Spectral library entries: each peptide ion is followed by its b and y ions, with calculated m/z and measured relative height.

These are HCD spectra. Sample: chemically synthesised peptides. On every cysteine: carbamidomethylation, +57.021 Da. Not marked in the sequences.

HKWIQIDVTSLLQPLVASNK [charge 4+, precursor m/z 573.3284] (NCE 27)
[147.113, 4] y_1
[348.188, 5] y_3
[364.719, 41] y_7 2+
[419.225, 12] y_4
[510.785, 5] b_8 2+
[518.293, 23] y_5
[561.309, 7] b_9 2+
[604.825, 31] b_10 2+
[631.377, 8] y_6
[661.367, 45] b_11 2+
[717.909, 9] b_12 2+
[718.416, 15] y_19 3+
[728.430, 100] y_7
[781.938, 11] b_13 2+
[806.467, 3] b_6
[856.489, 8] y_8

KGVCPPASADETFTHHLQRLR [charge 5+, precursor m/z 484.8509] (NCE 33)
[175.119, 45] y_1
[186.124, 1] b_2
[223.115, 4] b_4 2+
[271.641, 5] b_5 2+
[285.192, 7] b_3
[288.203, 7] y_2
[320.168, 5] b_6 2+
[320.526, 2] y_7 3+
[343.227, 3] y_5 2+
[354.209, 15] y_8 3+
[399.202, 2] b_8 2+
[411.756, 11] y_6 2+
[436.914, 6] y_10 3+
[445.223, 100] b_4
[479.928, 4] y_11 3+
[480.286, 19] y_7 2+
[518.271, 9] y_12 3+
[530.810, 27] y_8 2+
[541.950, 7] y_13 3+
[542.276, 61] b_5
[570.961, 3] y_14 3+
[572.363, 2] y_4
[604.344, 42] y_9 2+
[626.990, 7] y_16 3+
[654.868, 45] y_10 2+
[659.341, 3] y_17 3+
[685.447, 2] y_5
[710.365, 16] b_7
[719.389, 34] y_11 2+
[776.903, 49] y_12 2+
[812.421, 19] y_13 2+
[855.937, 18] y_14 2+
[891.456, 11] y_15 2+

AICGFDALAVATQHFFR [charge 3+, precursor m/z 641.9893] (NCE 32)
[175.119, 10] y_1
[185.128, 40] b_2
[303.661, 3] y_4 2+
[322.187, 14] y_2
[345.159, 21] b_3
[418.214, 7] y_6 2+
[453.733, 14] y_7 2+
[469.256, 20] y_3
[503.267, 17] y_8 2+
[538.785, 28] y_9 2+
[549.249, 1] b_5
[595.327, 22] y_10 2+
[606.315, 36] y_4
[630.846, 21] y_11 2+
[664.276, 11] b_6
[688.359, 29] y_12 2+
[734.373, 18] y_5
[735.313, 19] b_7
[761.894, 18] y_13 2+
[790.404, 40] y_14 2+
[835.421, 51] y_6
[870.420, 50] y_15 2+
[906.458, 100] y_7
[919.434, 1] b_9
[1005.526, 64] y_8
[1076.564, 75] y_9
[1189.648, 22] y_10
[1260.685, 8] y_11
[1375.712, 5] y_12

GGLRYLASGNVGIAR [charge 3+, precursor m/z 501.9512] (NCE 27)
[115.050, 1] b_2
[175.119, 4] y_1
[180.124, 1] y_3 2+
[228.134, 1] b_3
[246.156, 8] y_2
[258.169, 4] y_5 2+
[274.153, 1] b_5 2+
[315.190, 1] y_6 2+
[330.695, 3] b_6 2+
[343.701, 1] y_7 2+
[359.240, 9] y_3
[366.214, 3] b_7 2+
[384.235, 2] b_4
[387.217, 2] y_8 2+
[409.730, 3] b_8 2+
[416.262, 100] y_4
[422.735, 1] y_9 2+
[438.240, 3] b_9 2+
[495.262, 9] b_10 2+
[515.330, 16] y_5
[544.796, 9] b_11 2+
[547.299, 3] b_5
[573.307, 1] b_12 2+
[629.373, 8] y_6
[638.860, 1] y_12 2+
[660.383, 11] b_6
[686.394, 8] y_7
[695.402, 1] y_13 2+
[731.420, 17] b_7
[773.426, 10] y_8
[818.452, 6] b_8
[844.464, 3] y_9
[875.473, 9] b_9
[989.516, 20] b_10
[1145.606, 1] b_12

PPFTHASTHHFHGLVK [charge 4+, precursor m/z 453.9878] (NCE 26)
[147.113, 23] y_1
[290.648, 18] b_5 2+
[326.159, 7] b_9 3+
[326.166, 7] b_6 2+
[369.682, 8] b_7 2+
[419.240, 22] y_7 2+
[485.562, 24] b_13 3+
[488.735, 7] b_9 2+
[491.257, 7] y_13 3+
[523.257, 16] b_14 3+
[538.293, 9] y_9 2+
[556.279, 8] b_15 3+
[557.265, 10] b_10 2+
[572.630, 100] y_15 3+
[580.288, 10] b_5
[581.809, 15] y_10 2+
[617.328, 20] y_11 2+
[727.839, 13] b_13 2+
[736.381, 17] y_13 2+
[784.381, 11] b_14 2+

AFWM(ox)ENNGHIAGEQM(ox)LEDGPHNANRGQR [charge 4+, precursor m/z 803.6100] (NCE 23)
[175.119, 6] y_1
[219.113, 39] b_2
[405.192, 24] b_3
[552.222, 20] b_9 2+
[552.228, 20] b_4
[553.782, 71] y_10 2+
[608.764, 12] b_10 2+
[611.295, 15] y_11 2+
[642.294, 10] y_17 3+
[675.817, 11] y_12 2+
[732.359, 26] y_13 2+
[768.361, 19] y_21 3+
[805.876, 18] y_14 2+
[806.376, 12] y_22 3+
[844.390, 29] y_23 3+
[887.404, 51] y_24 3+
[936.416, 77] y_25 3+
[962.938, 25] y_17 2+
[998.442, 100] y_26 3+
[998.456, 100] y_18 2+

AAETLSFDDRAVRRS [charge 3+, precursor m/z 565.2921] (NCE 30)
[106.050, 10] y_1
[143.081, 100] b_2
[262.151, 5] y_2
[272.124, 30] b_3
[372.733, 56] y_6 2+
[373.172, 16] b_4
[430.246, 57] y_7 2+
[486.256, 5] b_5
[487.760, 5] y_8 2+
[561.294, 23] y_9 2+
[604.810, 66] y_10 2+
[661.352, 57] y_11 2+
[711.876, 93] y_12 2+
[776.397, 85] y_13 2+
[811.916, 22] y_14 2+

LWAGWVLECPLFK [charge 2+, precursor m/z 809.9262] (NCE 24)
[147.113, 22] y_1
[294.181, 20] y_2
[300.171, 92] b_2
[371.208, 27] b_3
[428.229, 37] b_4
[504.318, 31] y_4
[614.309, 33] b_5
[664.349, 38] y_5
[713.377, 32] b_6
[753.384, 17] y_12 2+
[793.391, 39] y_6
[906.475, 100] y_7
[955.504, 18] b_8
[1005.544, 77] y_8
[1191.623, 20] y_9
[1248.645, 43] y_10
[1319.682, 67] y_11

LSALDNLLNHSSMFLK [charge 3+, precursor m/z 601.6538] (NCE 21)
[147.113, 1] y_1
[201.123, 29] b_2
[204.136, 1] y_3 2+
[260.197, 1] y_2
[272.160, 4] b_3
[385.245, 3] b_4
[425.218, 1] y_7 2+
[482.239, 2] y_8 2+
[500.271, 1] b_5
[538.306, 1] y_4
[538.781, 3] y_9 2+
[589.812, 1] b_11 2+
[595.324, 5] y_10 2+
[625.338, 1] y_5
[652.345, 7] y_11 2+
[709.858, 36] y_12 2+
[712.370, 1] y_6
[727.398, 1] b_7
[766.401, 34] y_13 2+
[772.382, 1] b_14 2+
[801.919, 100] y_14 2+
[845.435, 68] y_15 2+
[849.429, 1] y_7
[963.472, 1] y_8
[1076.556, 1] y_9

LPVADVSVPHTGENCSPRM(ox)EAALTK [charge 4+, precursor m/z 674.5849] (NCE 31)
[147.113, 14] y_1
[211.144, 35] b_2
[248.160, 18] y_2
[310.213, 9] b_3
[361.245, 3] y_3
[381.250, 4] b_4
[432.282, 3] y_4
[496.277, 5] b_5
[503.319, 4] y_5
[508.282, 3] b_10 2+
[606.614, 9] y_16 3+
[638.965, 43] y_17 3+
[640.310, 2] y_11 2+
[671.988, 4] y_18 3+
[697.332, 3] y_12 2+
[700.998, 10] y_19 3+
[734.021, 9] y_20 3+
[772.363, 13] y_21 3+
[779.032, 3] b_22 3+
[781.445, 2] b_8
[790.364, 22] y_14 2+
[796.042, 40] y_22 3+
[829.065, 24] y_23 3+
[832.391, 6] b_16 2+
[840.888, 27] y_15 2+
[861.416, 9] y_24 3+
[909.417, 11] y_16 2+
[957.943, 100] y_17 2+
[1007.478, 4] y_18 2+
[1050.994, 9] y_19 2+
[1100.528, 2] y_20 2+
[1168.044, 2] b_22 2+
[1193.560, 4] y_22 2+

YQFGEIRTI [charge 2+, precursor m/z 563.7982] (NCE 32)
[132.102, 1] y_1
[233.150, 1] y_2
[292.129, 34] b_2
[389.251, 6] y_3
[418.237, 1] y_7 2+
[439.198, 2] b_3
[482.267, 1] y_8 2+
[502.335, 20] y_4
[625.262, 1] b_5
[631.377, 4] y_5
[688.399, 34] y_6
[835.467, 100] y_7
[894.447, 1] b_7
[963.526, 5] y_8

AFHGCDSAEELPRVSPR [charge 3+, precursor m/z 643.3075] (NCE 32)
[175.119, 2] y_1
[219.113, 2] b_2
[272.172, 2] y_2
[356.172, 21] b_3
[356.217, 2] y_6 2+
[359.204, 2] y_3
[412.759, 11] y_7 2+
[413.193, 3] b_4
[458.272, 1] y_4
[477.280, 9] y_8 2+
[488.185, 1] b_9 2+
[541.801, 1] y_9 2+
[573.224, 1] b_5
[577.320, 2] y_10 2+
[620.836, 20] y_11 2+
[678.349, 8] y_12 2+
[688.251, 2] b_6
[711.426, 1] y_6
[758.365, 20] y_13 2+
[775.283, 1] b_7
[786.875, 100] y_14 2+
[824.510, 1] y_7
[828.875, 1] b_15 2+
[855.405, 14] y_15 2+
[975.362, 2] b_9
[1104.405, 3] b_10

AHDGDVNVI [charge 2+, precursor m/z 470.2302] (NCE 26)
[132.102, 21] y_1
[209.103, 2] b_2
[231.170, 8] y_2
[298.127, 4] b_6 2+
[324.130, 1] b_3
[355.149, 10] b_7 2+
[404.683, 2] b_8 2+
[496.179, 10] b_5
[595.247, 17] b_6
[709.290, 100] b_7
[808.358, 31] b_8

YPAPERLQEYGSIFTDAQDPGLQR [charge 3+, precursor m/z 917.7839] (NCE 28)
[175.119, 4] y_1
[261.123, 13] b_2
[285.672, 2] y_5 2+
[303.178, 4] y_2
[332.160, 10] b_3
[442.733, 2] y_8 2+
[473.283, 3] y_4
[478.253, 2] b_8 2+
[542.775, 7] b_9 2+
[570.336, 100] y_5
[624.304, 8] y_11 2+
[624.306, 8] b_10 2+
[652.817, 5] b_11 2+
[685.363, 18] y_6
[696.333, 23] b_12 2+
[752.873, 11] y_14 2+
[752.875, 11] b_13 2+
[813.421, 17] y_7
[826.409, 7] b_14 2+
[876.933, 5] b_15 2+
[884.458, 19] y_8
[934.447, 10] b_16 2+
[955.500, 4] b_8
[969.965, 3] b_17 2+
[999.485, 24] y_9
[1033.995, 2] b_18 2+
[1084.542, 7] b_9
[1091.508, 6] b_19 2+
[1100.533, 28] y_10
[1210.596, 11] y_21 2+
[1246.114, 5] y_22 2+
[1247.601, 33] y_11
[1247.605, 33] b_10
[1304.627, 4] b_11
[1391.659, 10] b_12
[1504.739, 11] y_14
[1504.743, 11] b_13
[1651.812, 2] b_14